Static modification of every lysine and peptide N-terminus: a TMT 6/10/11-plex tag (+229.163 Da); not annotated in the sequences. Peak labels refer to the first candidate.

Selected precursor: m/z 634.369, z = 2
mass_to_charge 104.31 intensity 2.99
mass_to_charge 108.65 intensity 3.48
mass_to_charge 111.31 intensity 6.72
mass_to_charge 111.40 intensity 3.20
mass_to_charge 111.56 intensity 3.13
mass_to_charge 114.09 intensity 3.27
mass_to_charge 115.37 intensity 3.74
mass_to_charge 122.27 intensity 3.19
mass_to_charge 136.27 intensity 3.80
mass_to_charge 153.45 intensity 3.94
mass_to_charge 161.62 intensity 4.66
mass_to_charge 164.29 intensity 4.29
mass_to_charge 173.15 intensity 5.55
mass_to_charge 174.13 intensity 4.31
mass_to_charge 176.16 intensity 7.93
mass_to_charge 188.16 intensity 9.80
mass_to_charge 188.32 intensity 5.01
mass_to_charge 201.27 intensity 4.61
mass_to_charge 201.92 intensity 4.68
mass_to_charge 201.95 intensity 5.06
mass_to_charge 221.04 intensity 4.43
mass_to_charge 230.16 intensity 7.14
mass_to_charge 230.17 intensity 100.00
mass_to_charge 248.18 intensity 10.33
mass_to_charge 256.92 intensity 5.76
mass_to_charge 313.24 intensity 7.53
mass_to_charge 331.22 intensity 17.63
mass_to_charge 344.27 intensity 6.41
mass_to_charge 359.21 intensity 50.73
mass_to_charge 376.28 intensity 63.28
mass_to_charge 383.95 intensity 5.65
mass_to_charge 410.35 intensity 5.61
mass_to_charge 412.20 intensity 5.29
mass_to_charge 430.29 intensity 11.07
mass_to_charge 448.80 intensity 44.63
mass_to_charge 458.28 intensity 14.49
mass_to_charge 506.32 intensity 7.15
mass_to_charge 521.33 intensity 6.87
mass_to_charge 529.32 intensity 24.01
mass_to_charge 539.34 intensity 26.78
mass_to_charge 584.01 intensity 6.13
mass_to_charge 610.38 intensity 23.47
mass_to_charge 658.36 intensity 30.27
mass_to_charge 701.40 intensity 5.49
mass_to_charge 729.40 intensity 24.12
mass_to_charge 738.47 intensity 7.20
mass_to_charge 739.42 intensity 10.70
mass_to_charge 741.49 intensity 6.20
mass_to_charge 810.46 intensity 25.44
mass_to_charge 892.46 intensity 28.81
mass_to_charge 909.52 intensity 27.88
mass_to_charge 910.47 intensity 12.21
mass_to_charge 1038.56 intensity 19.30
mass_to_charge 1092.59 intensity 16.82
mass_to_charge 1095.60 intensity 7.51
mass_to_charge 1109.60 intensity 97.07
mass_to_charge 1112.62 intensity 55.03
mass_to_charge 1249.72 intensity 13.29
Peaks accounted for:
* 376.28 = y1+ +K
* 539.34 = y2+ +Y
* 610.38 = y3+ +A
* 739.42 = y4+ +E
* 810.46 = y5+ +A
* 909.52 = y6+ +V
* 359.21 = b1+ +E
* 458.28 = b2+ +V
* 529.32 = b3+ +A
* 658.36 = b4+ +E
* 729.40 = b5+ +A
* 892.46 = b6+ +Y
* 331.22 = a1+
* 430.29 = a2+
* 701.40 = a5+
* 230.17 = intact tag
Leading candidate: EVAEAYK, high
Explained intensity: 52%
Bonds covered: 6 of 6
Measured neutral mass: 1266.723 Da
Order not fixed by the main ion series: none

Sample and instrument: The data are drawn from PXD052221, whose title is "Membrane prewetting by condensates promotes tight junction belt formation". Material from Canis lupus familiaris was analysed. Digestion: trypsin. The measurements were made on Orbitrap Fusion Lumos.